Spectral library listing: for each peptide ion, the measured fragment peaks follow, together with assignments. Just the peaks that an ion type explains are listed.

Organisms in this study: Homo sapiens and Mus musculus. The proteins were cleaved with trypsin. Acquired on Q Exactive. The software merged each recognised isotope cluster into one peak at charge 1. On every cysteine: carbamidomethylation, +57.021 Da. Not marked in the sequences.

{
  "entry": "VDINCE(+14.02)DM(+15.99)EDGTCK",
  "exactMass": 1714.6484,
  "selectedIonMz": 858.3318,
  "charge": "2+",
  "peak_list": [[971.344,10000,"y(8)"],[465.213,9160,"y(4)"],[1114.402,8433,"y(9)"],[215.103,7412,"b(2)"],[1274.432,7349,"y(10)"],[1324.479,6685,"y(11)-64"],[907.346,6631,"y(8)-64"],[307.144,6543,"y(2)"],[1210.436,6528,"y(10)-64"],[580.240,6396,"y(5)"],[1050.405,5845,"y(9)-64"],[1388.478,5610,"y(11)"],[856.318,4873,"y(7)"],[709.282,4456,"y(6)"],[201.123,4045,"internal-DI-28"],[228.134,3398,"internal-IN"],[792.319,3394,"y(7)-64"],[187.108,3152,"a(2)"],[275.081,2917,"internal-NC"],[328.187,2776,"b(3)"],[147.113,2306,"y(1)"],[447.202,1991,"y(4)-18"],[408.191,1938,"y(3)"],[442.231,1866,"b(4)"],[1371.448,1865,"y(11)-17"],[343.162,1863,"internal-DIN"],[133.043,1763,"imm(C(cam))"],[691.270,1752,"y(6)-18"],[229.118,1404,"internal-DI"],[130.086,1385,"y(1)-17"],[129.102,1355,"y(1)-18"],[419.122,1324,"internal-CE(+14.02)D"],[953.332,1191,"y(8)-18"],[1096.393,1175,"y(9)-18"]]
}
P(correct): 90%

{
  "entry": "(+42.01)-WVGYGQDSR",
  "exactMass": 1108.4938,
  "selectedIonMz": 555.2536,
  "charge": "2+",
  "peak_list": [[782.342,10000,"y(7)"],[262.151,5986,"y(2)"],[201.102,3753,"a(1)"],[881.410,3035,"y(8)"],[300.171,2104,"a(2)"],[175.119,1746,"y(1)"],[562.258,1628,"y(5)"],[136.076,1207,"imm(Y)"],[310.155,1025,"b(2)-18"],[725.320,917,"y(6)"],[359.169,579,"y(3)-18"],[367.176,515,"b(3)-18"],[377.178,503,"y(3)"]]
}
P(correct): 90%

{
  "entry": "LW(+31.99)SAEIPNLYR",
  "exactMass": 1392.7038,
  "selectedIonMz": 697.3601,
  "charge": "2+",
  "peak_list": [[662.362,10000,"y(5)"],[1062.558,8301,"y(9)"],[775.446,3596,"y(6)"],[904.488,2783,"y(7)"],[975.527,2234,"y(8)"],[332.161,1917,"b(2)"],[175.119,999,"y(1)"],[419.193,966,"b(3)"],[645.336,823,"y(5)-17"],[136.076,637,"imm(Y)"],[401.182,630,"b(3)-18"],[325.187,620,"internal-IPN"],[506.189,618,"internal-W(+31.99)SAE"],[288.119,617,"internal-SAE"],[1280.627,556,"y(10)"],[338.183,549,"y(2)"],[1044.547,487,"y(9)-18"],[306.109,408,"internal-W(+31.99)S"],[619.273,403,"b(5)"],[304.166,391,"a(2)"],[159.076,388,"internal-SA"],[212.103,371,"internal-PN"],[472.219,324,"b(4)-18"],[886.477,298,"y(7)-18"],[215.139,298,"internal-EI-28"],[1263.597,279,"y(10)-17"],[243.134,257,"internal-EI"]]
}
P(correct): 90%